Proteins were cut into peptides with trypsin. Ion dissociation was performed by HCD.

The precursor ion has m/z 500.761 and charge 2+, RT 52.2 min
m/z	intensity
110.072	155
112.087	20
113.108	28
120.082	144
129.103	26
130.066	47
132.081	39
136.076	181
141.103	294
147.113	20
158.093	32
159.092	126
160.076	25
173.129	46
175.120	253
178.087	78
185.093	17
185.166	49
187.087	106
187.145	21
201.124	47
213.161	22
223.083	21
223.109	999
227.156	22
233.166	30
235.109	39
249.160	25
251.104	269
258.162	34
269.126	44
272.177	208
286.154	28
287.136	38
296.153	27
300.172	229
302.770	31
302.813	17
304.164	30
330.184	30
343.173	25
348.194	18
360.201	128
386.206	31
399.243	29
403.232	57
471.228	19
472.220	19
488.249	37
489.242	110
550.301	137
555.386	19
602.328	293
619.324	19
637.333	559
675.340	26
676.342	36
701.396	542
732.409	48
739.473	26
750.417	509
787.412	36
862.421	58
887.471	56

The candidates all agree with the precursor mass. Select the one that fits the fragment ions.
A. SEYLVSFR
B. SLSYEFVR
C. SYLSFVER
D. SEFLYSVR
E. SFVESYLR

C (SYLSFVER).

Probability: 0.99
Annotation:
* 223.109 = a_2
* 637.333 = y_5
* 750.417 = y_6
* 251.104 = b_2
* 175.120 = y_1
* 136.076 = immonium Y
* 120.082 = immonium F
* 550.301 = y_4
* 403.232 = y_3
* 732.409 = y_6-H2O
* 201.124 = internal LS
* 173.129 = internal LS-CO
* 235.109 = internal SF
* 287.136 = y_2-NH3
* 158.093 = y_1-NH3
* 386.206 = y_3-NH3
* 330.184 = internal LSF-H2O
* 304.164 = y_2
* 286.154 = y_2-H2O
* 112.087 = immonium R-NH3
* 619.324 = y_5-H2O
* 348.194 = internal LSF